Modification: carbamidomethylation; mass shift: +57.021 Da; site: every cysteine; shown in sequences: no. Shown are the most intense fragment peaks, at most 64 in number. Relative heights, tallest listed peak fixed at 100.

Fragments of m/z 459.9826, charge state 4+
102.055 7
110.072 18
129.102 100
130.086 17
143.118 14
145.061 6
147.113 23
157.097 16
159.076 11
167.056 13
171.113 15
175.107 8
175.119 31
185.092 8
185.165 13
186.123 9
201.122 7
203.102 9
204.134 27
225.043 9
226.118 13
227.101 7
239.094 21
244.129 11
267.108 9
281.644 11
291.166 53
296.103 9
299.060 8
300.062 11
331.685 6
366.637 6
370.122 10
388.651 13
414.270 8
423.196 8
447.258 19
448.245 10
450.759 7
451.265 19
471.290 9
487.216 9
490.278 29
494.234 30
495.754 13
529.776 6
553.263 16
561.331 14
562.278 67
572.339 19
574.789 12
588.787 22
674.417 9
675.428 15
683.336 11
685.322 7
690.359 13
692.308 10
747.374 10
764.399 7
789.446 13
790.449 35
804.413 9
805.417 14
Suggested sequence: GVEHAPVGKDDAVN(deam)GVSGK (0.98)
Elemental formula: C77H125N23O29
Precursor mass error: -0.0 ppm
Backbone bonds with an ion: 13 of 18
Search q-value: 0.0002
Taxon: Marchantia polymorpha
Residues whose order the peaks leave open: G1-V2, E3-H4, P6-V7, K9-D10, G15-V16
Peak assignments: 147.113 -> y1, 204.134 -> y2, 291.166 -> y3, 447.258 -> y5, 562.278 -> y6, 281.644 -> y6++, 157.097 -> b2, 423.196 -> b4, 494.234 -> b5, 690.359 -> b7, 747.374 -> b8, 495.754 -> b10++, 553.263 -> b11++, 588.787 -> b12++, 130.086 -> y1-NH3, 186.123 -> y2-H2O, 129.102 -> a2, 143.118 -> AV-CO internal, 145.061 -> SG internal, 171.113 -> AV internal, 244.129 -> KD internal, 267.108 -> EH internal, 102.055 -> immonium E, 110.072 -> immonium H

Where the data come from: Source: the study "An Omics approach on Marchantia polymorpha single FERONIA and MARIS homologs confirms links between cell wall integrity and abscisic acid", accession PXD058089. The sample under study is from Marchantia polymorpha. Sample conditions: run type: fraction series; material: thallus with rhizoids; pooled conditions: Tak-1, Tak-2, Mpfer-1, Mpmri-1; extract: strong cation exchange fractionation; fraction: SCX fraction 7. Digestion of the proteins employed trypsin. Fragmentation was carried out by HCD, with Q Exactive Plus as the instrument.